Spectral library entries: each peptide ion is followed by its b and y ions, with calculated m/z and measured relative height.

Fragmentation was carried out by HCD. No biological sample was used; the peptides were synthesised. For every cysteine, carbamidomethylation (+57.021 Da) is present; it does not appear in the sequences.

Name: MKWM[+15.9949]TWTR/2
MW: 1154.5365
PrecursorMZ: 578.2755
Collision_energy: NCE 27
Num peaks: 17
175.119 55 y1
260.143 381 b2
276.167 56 y2
440.696 10 b6^2
446.222 133 b3
448.708 98 y6^2
462.246 50 y3
491.220 5 b7^2
512.755 437 y7^2
563.294 166 y4
593.257 33 b4
694.305 15 b5
710.329 226 y5
880.384 13 b6
896.408 999 y6
981.432 18 b7
1024.503 61 y7

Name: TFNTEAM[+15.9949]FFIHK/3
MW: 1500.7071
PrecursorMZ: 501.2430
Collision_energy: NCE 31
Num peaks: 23
147.113 448 y1
249.123 580 b2
272.666 20 y4^2
284.172 999 y2
346.200 39 y5^2
363.166 117 b3
397.256 427 y3
419.718 120 y6^2
455.236 265 y7^2
464.214 56 b4
519.758 103 y8^2
544.324 484 y4
570.281 494 y9^2
593.257 55 b5
627.303 450 y10^2
664.294 64 b6
691.393 831 y5
700.837 118 y11^2
811.329 23 b7
838.428 409 y6
909.465 768 y7
1038.508 494 y8
1139.555 103 y9

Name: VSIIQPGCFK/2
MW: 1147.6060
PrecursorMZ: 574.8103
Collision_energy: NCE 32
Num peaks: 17
147.113 18 y1
187.108 115 b2
294.181 44 y2
300.192 125 b3
304.647 3 y5^2
368.676 5 y6^2
413.276 35 b4
425.218 10 y7^2
454.212 44 y3
511.233 67 y4
525.276 1 y9^2
541.334 7 b5
608.286 999 y5
736.345 102 y6
849.429 212 y7
962.513 69 y8
1049.545 83 y9

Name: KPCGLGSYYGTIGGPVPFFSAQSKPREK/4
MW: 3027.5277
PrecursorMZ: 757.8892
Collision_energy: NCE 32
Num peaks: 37
147.113 37 y1
226.155 98 b2
386.186 18 b3
432.208 14 b8^2
474.589 52 y12^3
515.786 17 y9^2
529.309 196 y4
542.250 20 b10^2
556.291 49 b5
589.320 62 y10^2
592.774 24 b11^2
613.313 34 b6
649.316 15 b12^2
657.404 38 y5
662.854 29 y11^2
677.827 14 b13^2
700.345 101 b7
711.380 999 y12^2
744.436 65 y6
760.915 26 y13^2
809.441 165 y14^2
837.952 211 y15^2
863.408 285 b8
866.462 665 y16^2
872.495 57 y7
923.005 102 y17^2
943.532 39 y8
973.528 25 y18^2
1002.039 48 y19^2
1026.471 84 b9
1030.564 118 y9
1083.493 85 b10
1177.632 67 y10
1184.541 136 b11
1293.671 21 y24^2
1324.701 26 y11
1421.754 347 y12

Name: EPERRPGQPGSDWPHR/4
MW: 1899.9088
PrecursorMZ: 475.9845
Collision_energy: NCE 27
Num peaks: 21
156.593 8 y2^2
175.119 60 y1
205.119 206 y3^2
298.159 93 y4^2
312.178 90 y2
355.672 6 y5^2
409.231 550 y3
463.897 15 y12^3
475.744 106 b8^2
498.236 18 b13^3
515.931 15 y13^3
552.781 24 b10^2
576.273 10 b15^3
591.296 42 y15^3
595.310 35 y4
596.297 48 b11^2
653.810 999 b12^2
668.347 9 b5
710.337 10 y5
746.850 141 b13^2
797.369 6 y6

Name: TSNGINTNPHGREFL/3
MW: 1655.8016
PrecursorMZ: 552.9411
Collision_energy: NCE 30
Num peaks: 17
132.102 159 y1
189.087 420 b2
379.701 135 y6^2
428.227 301 y7^2
485.249 156 y8^2
535.773 306 y9^2
592.794 692 y10^2
621.336 427 y5
649.336 154 y11^2
677.847 310 y12^2
734.868 232 y13^2
758.394 279 y6
778.384 144 y14^2
855.447 999 y7
969.490 233 y8
1070.538 180 y9
1184.581 185 y10

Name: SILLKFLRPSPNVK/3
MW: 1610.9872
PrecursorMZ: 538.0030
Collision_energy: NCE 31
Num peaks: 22
147.113 148 y1
201.123 362 b2
246.181 46 y2
314.207 179 b3
399.235 11 y7^2
427.292 18 b4
455.777 26 y8^2
457.277 21 y4
486.324 51 b8^2
529.311 200 y9^2
578.366 9 b10^2
593.359 476 y10^2
641.362 75 y6
649.901 552 y11^2
683.914 97 b12^2
706.443 999 y12^2
733.448 37 b13^2
762.985 18 y13^2
797.463 10 y7
910.547 15 y8
1057.615 37 y9
1185.710 15 y10

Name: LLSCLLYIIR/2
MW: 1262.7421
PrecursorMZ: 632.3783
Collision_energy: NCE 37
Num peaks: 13
175.119 182 y1
227.175 222 b2
288.203 85 y2
314.207 39 b3
401.287 101 y3
474.238 88 b4
564.350 357 y4
587.322 7 b5
677.434 411 y5
790.519 351 y6
950.549 221 y7
1037.581 999 y8
1150.665 92 y9

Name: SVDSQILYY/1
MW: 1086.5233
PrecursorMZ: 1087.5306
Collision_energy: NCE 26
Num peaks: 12
187.108 49 b2
302.135 127 b3
345.145 124 y2
389.167 94 b4
458.229 17 y3
517.225 632 b5
571.313 51 y4
630.309 999 b6
699.371 26 y5
743.393 527 b7
786.403 7 y6
906.457 305 b8

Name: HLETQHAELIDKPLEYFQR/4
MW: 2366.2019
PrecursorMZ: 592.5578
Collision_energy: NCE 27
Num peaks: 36
175.119 230 y1
251.150 543 b2
373.683 999 b6^2
380.193 74 b3
409.201 695 b7^2
450.246 120 y3
473.723 642 b8^2
476.748 968 y7^2
481.241 107 b4
504.932 239 b13^3
530.265 479 b9^2
540.795 121 y8^2
541.291 105 y13^3
542.626 223 b14^3
585.641 160 b15^3
586.807 117 b10^2
586.977 822 y14^3
598.309 126 y9^2
609.299 511 b5
613.309 539 y4
639.995 112 b16^3
644.320 624 b11^2
654.851 195 y10^2
706.360 556 y17^3
708.367 296 b12^2
711.393 487 y11^2
742.352 721 y5
744.055 538 y18^3
746.358 88 b6
756.894 85 b13^2
775.914 717 y12^2
811.433 718 y13^2
855.436 310 y6
879.962 133 y14^2
952.489 776 y7
1195.611 150 y9

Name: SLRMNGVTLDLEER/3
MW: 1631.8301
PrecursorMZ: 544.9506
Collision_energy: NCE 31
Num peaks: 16
175.119 123 y1
201.123 108 b2
304.162 153 y2
330.168 84 b6^2
387.703 16 y6^2
430.226 66 b8^2
433.204 192 y3
488.265 23 b4
546.288 419 y4
602.308 34 b5
659.329 516 b6
661.315 999 y5
758.398 389 b7
774.399 370 y6
875.447 555 y7
1087.556 35 b10

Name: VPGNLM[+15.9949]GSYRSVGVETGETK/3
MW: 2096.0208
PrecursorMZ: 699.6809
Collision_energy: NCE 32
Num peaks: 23
147.113 334 y1
197.128 117 b2
248.160 804 y2
434.225 131 y4
535.272 219 y5
639.319 101 b12^2
663.338 89 y12^2
664.315 167 y6
667.830 174 b13^2
735.365 613 y14^2
763.383 77 y7
781.885 108 b15^2
808.883 471 y15^2
820.405 312 y8
860.920 77 b17^2
865.425 277 y16^2
919.473 850 y9
922.446 209 y17^2
925.441 116 b18^2
935.429 86 b9
950.957 999 y18^2
999.483 752 y19^2
1006.505 76 y10

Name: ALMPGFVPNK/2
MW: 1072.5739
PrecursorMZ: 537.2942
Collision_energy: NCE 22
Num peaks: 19
147.113 6 y1
185.128 341 b2
261.156 4 y2
316.169 155 b3
358.208 112 y3
379.713 682 y7^2
413.222 7 b4
445.234 560 y8^2
457.277 21 y4
470.243 3 b5
501.776 2 y9^2
604.345 11 y5
617.312 11 b6
661.367 38 y6
716.380 32 b7
758.420 999 y7
813.433 1 b8
889.460 115 y8
1002.544 1 y9